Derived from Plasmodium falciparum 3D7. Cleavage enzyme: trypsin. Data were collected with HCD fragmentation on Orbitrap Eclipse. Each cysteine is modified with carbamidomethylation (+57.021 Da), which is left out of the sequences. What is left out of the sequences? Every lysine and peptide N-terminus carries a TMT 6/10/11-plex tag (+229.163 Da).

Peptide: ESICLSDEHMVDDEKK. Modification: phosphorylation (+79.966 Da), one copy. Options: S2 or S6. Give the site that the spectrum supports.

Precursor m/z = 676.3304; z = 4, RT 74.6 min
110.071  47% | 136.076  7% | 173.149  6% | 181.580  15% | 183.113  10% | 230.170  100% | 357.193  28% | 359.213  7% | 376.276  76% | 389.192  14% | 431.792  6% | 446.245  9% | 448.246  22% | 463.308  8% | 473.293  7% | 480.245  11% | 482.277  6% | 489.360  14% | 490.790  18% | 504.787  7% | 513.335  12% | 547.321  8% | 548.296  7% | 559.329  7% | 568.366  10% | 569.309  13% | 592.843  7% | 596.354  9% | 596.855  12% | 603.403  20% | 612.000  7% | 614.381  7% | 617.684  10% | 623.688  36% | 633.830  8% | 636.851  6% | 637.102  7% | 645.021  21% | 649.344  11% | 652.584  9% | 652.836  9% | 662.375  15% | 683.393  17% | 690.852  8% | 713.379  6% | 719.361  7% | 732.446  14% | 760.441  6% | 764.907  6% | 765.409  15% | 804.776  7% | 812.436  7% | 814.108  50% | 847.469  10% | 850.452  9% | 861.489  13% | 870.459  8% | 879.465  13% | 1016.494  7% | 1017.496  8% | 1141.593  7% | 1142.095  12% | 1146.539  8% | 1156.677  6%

With the modification at S6, the peptide reads ESICLS(+79.97)DEHMVDDEKK. Ion evidence (b2 at 446.245, b3 at 559.329 and b4 at 719.361) fits S6, not S2.

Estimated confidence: 99%
Peak labels: 110.07 immonium H, 230.17 intact tag, 359.21 b1, 376.28 y1, 431.79 y3²⁺, 446.25 b2, 559.33 b3, 596.35 y6²⁺, 596.86 y6²⁺+i, 719.36 b4, 1016.49 b7-H3PO4, 1017.50 b7-H3PO4+i